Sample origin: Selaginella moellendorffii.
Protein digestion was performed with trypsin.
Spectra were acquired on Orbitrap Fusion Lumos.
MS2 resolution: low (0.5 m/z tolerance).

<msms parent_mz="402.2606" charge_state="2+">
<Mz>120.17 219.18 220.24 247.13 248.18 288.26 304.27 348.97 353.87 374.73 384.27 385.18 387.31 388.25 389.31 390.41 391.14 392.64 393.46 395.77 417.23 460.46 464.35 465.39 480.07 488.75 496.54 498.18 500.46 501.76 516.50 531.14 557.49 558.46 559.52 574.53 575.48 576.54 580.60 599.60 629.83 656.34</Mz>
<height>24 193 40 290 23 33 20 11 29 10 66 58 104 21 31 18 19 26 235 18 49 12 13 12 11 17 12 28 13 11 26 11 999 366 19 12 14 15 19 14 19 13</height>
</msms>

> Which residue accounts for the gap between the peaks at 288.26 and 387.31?
It works out to 99.05, which fits valine (V) (residue mass 99.07).

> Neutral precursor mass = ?
It is 802.507 Da, since (m/z − 1.00728) × 2 gives that value.

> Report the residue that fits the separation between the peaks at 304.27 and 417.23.
Measured gap 112.96 versus residue mass 113.08: a match to leucine or isoleucine (L/I).

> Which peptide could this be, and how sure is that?
FVGLVLR
P(correct): 99%

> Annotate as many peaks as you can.
219.18 = a2 | 247.13 = b2 | 288.26 = y2 | 304.27 = b3 | 387.31 = y3 | 388.25 = y3 isotope | 389.31 = a4 | 393.46 = parent-H2O++ | 417.23 = b4 | 516.50 = b5 | 557.49 = y5 | 558.46 = y5 isotope

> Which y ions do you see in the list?
y2, y3 and y5.

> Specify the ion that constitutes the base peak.
mz=557.49; ion=y5; description=the last 5 residues (GLVLR), charge 1+